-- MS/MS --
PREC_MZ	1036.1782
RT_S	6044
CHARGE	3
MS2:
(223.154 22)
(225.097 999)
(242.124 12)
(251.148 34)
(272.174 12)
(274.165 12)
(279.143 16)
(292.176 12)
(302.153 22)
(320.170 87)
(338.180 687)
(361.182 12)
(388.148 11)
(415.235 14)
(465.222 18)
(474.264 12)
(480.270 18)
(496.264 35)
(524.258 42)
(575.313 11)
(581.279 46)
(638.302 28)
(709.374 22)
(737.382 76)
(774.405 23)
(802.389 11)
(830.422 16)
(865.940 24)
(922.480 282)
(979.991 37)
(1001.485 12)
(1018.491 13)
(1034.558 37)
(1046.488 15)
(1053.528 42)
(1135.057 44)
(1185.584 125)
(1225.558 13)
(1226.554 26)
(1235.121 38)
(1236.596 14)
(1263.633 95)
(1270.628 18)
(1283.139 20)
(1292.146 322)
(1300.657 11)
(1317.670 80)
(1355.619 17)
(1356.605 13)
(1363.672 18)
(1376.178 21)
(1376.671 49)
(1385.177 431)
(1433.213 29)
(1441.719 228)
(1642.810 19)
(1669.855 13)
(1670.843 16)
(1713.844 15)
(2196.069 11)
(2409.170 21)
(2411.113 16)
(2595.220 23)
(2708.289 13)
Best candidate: SHLWGGVTYFDIAGERPGEFIAQTLADR (0.99)
Modifications: none
Precursor error: -5.8 ppm
Share of listed intensity explained: 89%
Bonds covered: 18 of 27
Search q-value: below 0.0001
Taxon: Nitrospira moscoviensis
Peak identities: 361.182 is y3; 474.264 is y4; 575.313 is y5; 774.405 is y7; 1034.558 is y9; 1317.670 is y12; 830.422 is y15++; 865.940 is y16++; 922.480 is y17++; 979.991 is y18++; 1053.528 is y19++; 1135.057 is y20++; 1185.584 is y21++; 1235.121 is y22++; 1263.633 is y23++; 1292.146 is y24++; 1385.177 is y25++; 1441.719 is y26++; 225.097 is b2; 338.180 is b3; 524.258 is b4; 581.279 is b5; 638.302 is b6; 1001.485 is b9; 1300.657 is y12-NH3; 1642.810 is y15-NH3; 1713.844 is y16-NH3; 1283.139 is y24-H2O++; 1376.178 is y25-H2O++; 1433.213 is y26-NH3++; 320.170 is b3-H2O; 496.264 is a4; 223.154 is int HL-CO; 251.148 is int HL; 1376.671 is y25-H2O++ isotope

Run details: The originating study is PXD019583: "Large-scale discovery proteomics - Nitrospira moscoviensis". Species: Nitrospira moscoviensis. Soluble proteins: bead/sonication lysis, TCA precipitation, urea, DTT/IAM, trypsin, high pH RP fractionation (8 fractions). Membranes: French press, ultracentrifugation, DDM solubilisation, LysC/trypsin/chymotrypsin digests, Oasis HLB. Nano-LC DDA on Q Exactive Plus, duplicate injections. The sample: run type: fraction series; strain: M-1; genome: NZ_CP011801.1; material: cells; medium: NOB mineral salts medium with nitrite; setting: membrane bioreactor, steady state; extract: soluble protein fraction, high pH reversed-phase fractionated; fraction: high pH fraction 6. The digestion used trypsin.